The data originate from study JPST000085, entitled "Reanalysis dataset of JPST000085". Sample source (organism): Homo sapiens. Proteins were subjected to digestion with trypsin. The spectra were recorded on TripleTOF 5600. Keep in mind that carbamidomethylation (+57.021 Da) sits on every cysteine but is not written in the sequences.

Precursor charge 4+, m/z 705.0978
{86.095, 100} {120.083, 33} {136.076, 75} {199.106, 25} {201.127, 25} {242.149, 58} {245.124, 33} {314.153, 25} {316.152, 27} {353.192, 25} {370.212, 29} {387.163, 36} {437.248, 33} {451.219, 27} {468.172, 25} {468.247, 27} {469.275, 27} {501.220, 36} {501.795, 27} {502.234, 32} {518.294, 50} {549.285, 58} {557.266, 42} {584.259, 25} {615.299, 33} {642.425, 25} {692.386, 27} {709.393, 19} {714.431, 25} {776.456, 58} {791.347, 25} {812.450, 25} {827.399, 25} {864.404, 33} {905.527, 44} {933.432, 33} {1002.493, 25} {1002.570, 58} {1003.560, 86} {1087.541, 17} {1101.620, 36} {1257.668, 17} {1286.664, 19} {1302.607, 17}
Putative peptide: SLDAQSVYVATDSESYVPELQQLFK
Assignment confidence: highly likely, 90%
Also possible: n/a
Mass error: -4.8 ppm; Cleavages seen: 6 of 24; Protein match: GDP-fucose protein O-fucosyltransferase 1 (POFUT1, Q9H488); Protein positions: 300-324; Measured neutral mass: 2816.362 Da; Stretches of unproven order: S1-L2, A4-Y8, V9-Y16, P18-E19, L20-K25
Fragment matches:
y(6) 776.456
y(8) 1002.570
y(9) 1101.620
b(2) 201.127
b(3) 316.152
b(8) 864.404
y(4)-NH3 518.294
b(6)-H2O 584.259
int(PELQ) 468.247
L/I immonium 86.095
F immonium 120.083
Y immonium 136.076